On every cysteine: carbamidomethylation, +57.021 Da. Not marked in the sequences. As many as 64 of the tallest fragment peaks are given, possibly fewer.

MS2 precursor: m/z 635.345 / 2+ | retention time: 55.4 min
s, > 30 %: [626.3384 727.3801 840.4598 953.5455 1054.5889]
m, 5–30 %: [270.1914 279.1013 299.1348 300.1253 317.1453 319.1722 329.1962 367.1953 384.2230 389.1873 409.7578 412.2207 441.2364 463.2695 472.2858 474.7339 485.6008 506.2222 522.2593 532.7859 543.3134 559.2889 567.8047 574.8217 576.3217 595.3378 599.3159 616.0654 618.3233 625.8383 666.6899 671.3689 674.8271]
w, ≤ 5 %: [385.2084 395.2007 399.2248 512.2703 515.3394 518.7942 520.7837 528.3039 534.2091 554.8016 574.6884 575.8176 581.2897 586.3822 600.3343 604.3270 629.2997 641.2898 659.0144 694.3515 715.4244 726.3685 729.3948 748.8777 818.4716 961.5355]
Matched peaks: 840.4598 y9, 626.3384 prec-H2O^2, 727.3801 y8, 953.5455 y10, 317.1453 b4, 412.2207 b5-H2O, 599.3159 y6, 299.1348 b4-H2O, 671.3689 b8, 543.3134 b6, 600.3343 b7, 575.8176 b13^2
Sequence: ATSGLLGAHASAIT - highly likely, 85%
Calculated monoisotopic mass: 1268.6725 Da
Backbone bonds with an ion: 6 of 13
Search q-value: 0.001
Peptide ends: one end was not made by the enzyme
Residues the ladder does not order: A1-G4, H9-I13

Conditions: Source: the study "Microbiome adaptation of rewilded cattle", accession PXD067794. The sample was obtained from Bos taurus. Sample conditions: material: feces; setting: rewilded free-ranging herd, forest and coastal foraging; extract: microbial cell protein, in-gel tryptic digest. The digesting enzyme was trypsin. What were the spectra measured on? timsTOF Pro.